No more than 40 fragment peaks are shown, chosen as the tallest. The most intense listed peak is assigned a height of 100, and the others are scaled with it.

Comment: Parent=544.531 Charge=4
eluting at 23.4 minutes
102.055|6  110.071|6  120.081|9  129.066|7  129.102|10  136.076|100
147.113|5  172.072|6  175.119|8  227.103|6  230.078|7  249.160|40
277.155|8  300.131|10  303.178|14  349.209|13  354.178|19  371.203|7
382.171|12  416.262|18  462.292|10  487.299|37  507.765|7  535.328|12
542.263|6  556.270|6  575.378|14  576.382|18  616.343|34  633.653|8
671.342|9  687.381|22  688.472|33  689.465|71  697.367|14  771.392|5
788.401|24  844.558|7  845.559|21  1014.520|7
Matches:
1) YLDNYLHKNPETAEALQR, probability 90%
Molecular formula: C96H147N27O31; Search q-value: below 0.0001; From protein: DNA topoisomerase (ATP-hydrolyzing) (Celly_2985, F0RCS0); Species: Cellulophaga lytica; Residues the ladder does not order: D3-L6, H7-N9, P10-T12
Peak identities: 175.119 [y1], 303.178 [y2], 416.262 [y3], 487.299 [y4], 616.343 [y5], 687.381 [y6], 1014.520 [y9], 507.765 [y9²⁺], 697.367 [y12²⁺], 633.653 [y16³⁺], 671.342 [y17³⁺], 277.155 [b2], 556.270 [y10-NH3²⁺], 249.160 [a2], 227.103 [int PE], 230.078 [int DN], 102.055 [Imm-E], 110.071 [Imm-H], 136.076 [Imm-Y]
Likely co-fragmented peptide: AGNGVIIITTK/2 at m/z 543.83, with 129.066 [b2], 147.113 [y1], 300.131 [b4], 349.209 [y3], 462.292 [y4], 575.378 [y5], 844.558 [y8]

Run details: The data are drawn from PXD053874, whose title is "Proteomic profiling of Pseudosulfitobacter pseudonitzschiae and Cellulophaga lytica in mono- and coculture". Species listed for the study: Cellulophaga lytica and Pseudosulfitobacter pseudonitzschiae. The sample: material: cells from agar colonies; medium: RMAR agar (1.2% agar). The peptides come from proteins digested with trypsin. Fragment spectra were generated by HCD and measured on Orbitrap Exploris 480.